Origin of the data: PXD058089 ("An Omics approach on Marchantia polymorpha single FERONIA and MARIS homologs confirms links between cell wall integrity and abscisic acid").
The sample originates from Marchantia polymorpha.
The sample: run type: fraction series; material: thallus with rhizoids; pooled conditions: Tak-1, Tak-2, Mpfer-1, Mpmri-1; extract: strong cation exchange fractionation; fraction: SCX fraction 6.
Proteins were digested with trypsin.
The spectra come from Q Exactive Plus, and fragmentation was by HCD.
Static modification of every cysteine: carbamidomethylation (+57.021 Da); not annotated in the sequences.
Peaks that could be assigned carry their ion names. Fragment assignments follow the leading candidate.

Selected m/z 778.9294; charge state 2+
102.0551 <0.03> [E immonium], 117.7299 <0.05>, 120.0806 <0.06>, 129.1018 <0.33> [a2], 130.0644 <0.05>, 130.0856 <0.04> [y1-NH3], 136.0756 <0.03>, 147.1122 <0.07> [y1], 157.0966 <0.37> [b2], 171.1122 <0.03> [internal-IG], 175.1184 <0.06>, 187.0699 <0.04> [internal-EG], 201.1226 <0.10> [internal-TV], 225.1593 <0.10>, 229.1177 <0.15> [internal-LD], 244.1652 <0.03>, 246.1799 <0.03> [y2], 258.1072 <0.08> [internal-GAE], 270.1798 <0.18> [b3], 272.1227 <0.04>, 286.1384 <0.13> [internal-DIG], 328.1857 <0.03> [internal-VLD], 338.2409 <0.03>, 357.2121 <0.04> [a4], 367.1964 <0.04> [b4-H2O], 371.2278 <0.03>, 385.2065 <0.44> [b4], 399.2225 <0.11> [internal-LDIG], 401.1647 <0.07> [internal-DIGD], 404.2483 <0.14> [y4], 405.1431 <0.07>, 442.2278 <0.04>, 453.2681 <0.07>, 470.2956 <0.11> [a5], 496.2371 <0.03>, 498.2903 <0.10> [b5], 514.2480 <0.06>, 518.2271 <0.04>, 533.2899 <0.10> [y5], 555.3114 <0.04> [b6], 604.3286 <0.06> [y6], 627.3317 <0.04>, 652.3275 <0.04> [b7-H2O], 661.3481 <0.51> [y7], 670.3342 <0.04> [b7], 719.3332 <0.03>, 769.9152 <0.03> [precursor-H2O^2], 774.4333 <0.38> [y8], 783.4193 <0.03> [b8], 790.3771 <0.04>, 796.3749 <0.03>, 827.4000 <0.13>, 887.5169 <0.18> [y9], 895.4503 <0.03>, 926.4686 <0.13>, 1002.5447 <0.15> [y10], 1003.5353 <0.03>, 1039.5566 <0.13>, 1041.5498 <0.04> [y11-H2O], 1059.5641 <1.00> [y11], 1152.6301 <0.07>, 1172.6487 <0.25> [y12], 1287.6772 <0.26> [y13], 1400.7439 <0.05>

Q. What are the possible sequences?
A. GVLDIGDIIGAEGTVK (almost certain)

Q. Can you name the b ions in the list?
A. b2, b3, b4, b5, b6, b7 and b8.

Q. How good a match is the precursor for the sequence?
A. -1.0 ppm, based on a calculated m/z of 778.9301.

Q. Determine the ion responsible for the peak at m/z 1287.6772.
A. That peak, m/z 1287.6772, is y13: the last 13 residues (DIGDIIGAEGTVK), charge 1+.

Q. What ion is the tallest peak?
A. That's y11 at m/z 1059.5641, in other words the last 11 residues (GDIIGAEGTVK), charge 1+.